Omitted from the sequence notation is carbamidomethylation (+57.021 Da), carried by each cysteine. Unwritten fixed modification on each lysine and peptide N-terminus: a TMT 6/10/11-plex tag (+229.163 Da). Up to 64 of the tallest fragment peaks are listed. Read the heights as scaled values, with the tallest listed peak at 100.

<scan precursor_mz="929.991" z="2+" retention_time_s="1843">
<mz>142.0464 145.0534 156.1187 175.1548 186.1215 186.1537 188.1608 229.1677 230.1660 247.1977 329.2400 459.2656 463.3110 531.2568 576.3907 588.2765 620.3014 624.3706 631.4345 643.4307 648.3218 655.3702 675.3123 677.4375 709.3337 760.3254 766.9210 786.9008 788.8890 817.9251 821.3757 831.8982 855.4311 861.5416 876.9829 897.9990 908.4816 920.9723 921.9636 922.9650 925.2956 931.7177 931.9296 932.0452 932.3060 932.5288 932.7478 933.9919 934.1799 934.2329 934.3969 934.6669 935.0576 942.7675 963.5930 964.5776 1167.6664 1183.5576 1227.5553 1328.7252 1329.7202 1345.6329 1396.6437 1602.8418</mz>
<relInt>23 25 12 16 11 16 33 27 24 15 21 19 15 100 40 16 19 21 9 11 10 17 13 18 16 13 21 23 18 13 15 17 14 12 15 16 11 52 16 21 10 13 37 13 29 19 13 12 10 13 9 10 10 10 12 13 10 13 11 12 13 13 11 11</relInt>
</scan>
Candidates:
  GEDGSYGTSVTLSK	0.99
Modified residues: only the fixed ones
Share of listed intensity explained: 27%
Bonds covered: 8 of 13
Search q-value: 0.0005
Neutral mass: 1857.967 Da
Identified fragments: [(463.31, "y2+"), (576.39, "y3+"), (677.44, "y4+"), (964.58, "y7+"), (1328.73, "y11+"), (786.90, "y13++"), (531.26, "b3+"), (588.28, "b4+"), (675.31, "b5+"), (920.97, "precursor-H2O++"), (1329.72, "y11+ iso1")]

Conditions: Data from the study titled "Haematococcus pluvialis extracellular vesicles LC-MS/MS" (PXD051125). Sample details: organism: Haematococcus pluvialis; material: extracellular vesicles from culture medium; treatment: high light (350 µmol/m2/s) and sodium acetate (45 mM) stress; extract: exosome protein extraction kit, tryptic peptides; method: TMT labelling, HPLC fractionation, LC-MS/MS. Digestion protease: trypsin.